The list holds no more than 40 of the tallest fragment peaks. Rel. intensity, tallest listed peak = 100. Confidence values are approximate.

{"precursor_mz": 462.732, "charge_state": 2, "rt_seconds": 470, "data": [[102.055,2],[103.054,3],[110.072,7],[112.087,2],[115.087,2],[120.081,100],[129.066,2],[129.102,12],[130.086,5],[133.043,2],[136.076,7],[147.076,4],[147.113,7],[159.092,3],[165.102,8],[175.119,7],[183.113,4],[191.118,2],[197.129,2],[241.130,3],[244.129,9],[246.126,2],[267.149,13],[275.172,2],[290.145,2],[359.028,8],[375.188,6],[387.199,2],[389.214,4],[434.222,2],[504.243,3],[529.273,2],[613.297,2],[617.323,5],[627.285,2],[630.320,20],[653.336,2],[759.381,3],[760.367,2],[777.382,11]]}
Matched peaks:
  147.076 y(1)
  244.129 y(2)
  529.273 y(4)
  630.320 y(5)
  777.382 y(6)
  129.066 y(1)-H2O
  613.297 y(5)-NH3
  759.381 y(6)-H2O
  267.149 a(2)
  387.199 internal TRE
  102.055 imm. E
  112.087 imm. R-NH3
  120.081 imm. F
Ranked matches:
1) FFTREPQ (0.98)
Modified residues: none | Molecular formula: C43H61N11O12 | Cleavages seen: 5 of 6 | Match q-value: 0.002 | From protein: Clusterin (CLU, P10909) | Residues: 195-201 | Taxon: Homo sapiens | Neutral mass: 923.449 Da | Order taken from the database: R4-E5

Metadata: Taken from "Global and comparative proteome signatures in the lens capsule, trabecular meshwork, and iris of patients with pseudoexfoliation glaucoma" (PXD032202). Species of origin: Homo sapiens. Recorded for this sample: clinical group: pseudoexfoliation glaucoma. Protein cleavage by trypsin. How were the spectra acquired? On Q Exactive, using HCD.